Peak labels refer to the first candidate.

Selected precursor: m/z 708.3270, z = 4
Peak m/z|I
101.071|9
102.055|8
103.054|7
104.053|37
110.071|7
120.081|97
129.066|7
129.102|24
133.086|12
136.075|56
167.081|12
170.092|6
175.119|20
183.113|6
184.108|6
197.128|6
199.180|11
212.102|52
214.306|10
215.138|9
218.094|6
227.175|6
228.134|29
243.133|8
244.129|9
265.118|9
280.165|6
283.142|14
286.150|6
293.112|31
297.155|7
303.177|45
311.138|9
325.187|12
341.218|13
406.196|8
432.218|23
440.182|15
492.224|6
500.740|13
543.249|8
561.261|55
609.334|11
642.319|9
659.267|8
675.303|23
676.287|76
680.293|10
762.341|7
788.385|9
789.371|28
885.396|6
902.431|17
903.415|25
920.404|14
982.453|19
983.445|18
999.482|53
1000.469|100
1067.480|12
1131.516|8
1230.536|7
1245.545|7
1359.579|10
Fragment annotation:
m/z 101.071: immonium Q
m/z 102.055: immonium E
m/z 104.053: immonium M
m/z 120.081: immonium F
m/z 136.075: immonium Y
m/z 175.119: y1
m/z 184.108: internal PN-CO
m/z 199.180: internal IL-CO
m/z 212.102: internal PN
m/z 215.138: internal EI-CO
m/z 227.175: internal IL
m/z 228.134: internal LN
m/z 243.133: internal EI
m/z 244.129: internal N(+0.98)K
m/z 265.118: internal YE-CO
m/z 283.142: internal FY-CO
m/z 286.150: y2-NH3
m/z 293.112: internal YE
m/z 303.177: y2
m/z 311.138: internal FY
m/z 325.187: internal PNL
m/z 341.218: internal ILN
m/z 406.196: internal YEI
m/z 432.218: y3
m/z 440.182: internal FYE
m/z 492.224: y8-NH3^2
m/z 500.740: y8^2
m/z 543.249: y4-H2O
m/z 561.261: y4
m/z 659.267: y5-NH3
m/z 676.287: y5
m/z 680.293: b11^2
m/z 762.341: b6
m/z 789.371: y6
m/z 885.396: y7-H2O
m/z 903.415: y7
m/z 920.404: b8
m/z 982.453: y8-H2O
m/z 983.445: y8-NH3
m/z 1000.469: y8
m/z 1067.480: b9
m/z 1131.516: y9
m/z 1230.536: b10
m/z 1245.545: y10
m/z 1359.579: b11
Candidate: FN(+0.98)KDQQSAFYEILNMPNLN(+0.98)EEQR, more likely than not; or FNKDQ(+0.98)QSAFYEILNMPNLN(+0.98)EEQR, less likely; or FNKDQQ(+0.98)SAFYEILNMPNLN(+0.98)EEQR, less likely
Measured neutral mass: 2829.279 Da

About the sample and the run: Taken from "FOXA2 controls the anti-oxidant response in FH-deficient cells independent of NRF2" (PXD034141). Sample organism: Mus musculus. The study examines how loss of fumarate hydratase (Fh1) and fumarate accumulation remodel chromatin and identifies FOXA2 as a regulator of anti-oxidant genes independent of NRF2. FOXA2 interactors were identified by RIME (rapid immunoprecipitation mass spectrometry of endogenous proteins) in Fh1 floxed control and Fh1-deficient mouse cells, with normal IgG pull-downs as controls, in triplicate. Sample conditions: strain: Fh1fl/fl cell line; material: cells; genotype: wild type (Fh1 floxed); time: 48 hours culture; extract: RIME immunoprecipitation, on-bead tryptic digest. Digestion protease: trypsin. Setup: Q Exactive HF, HCD.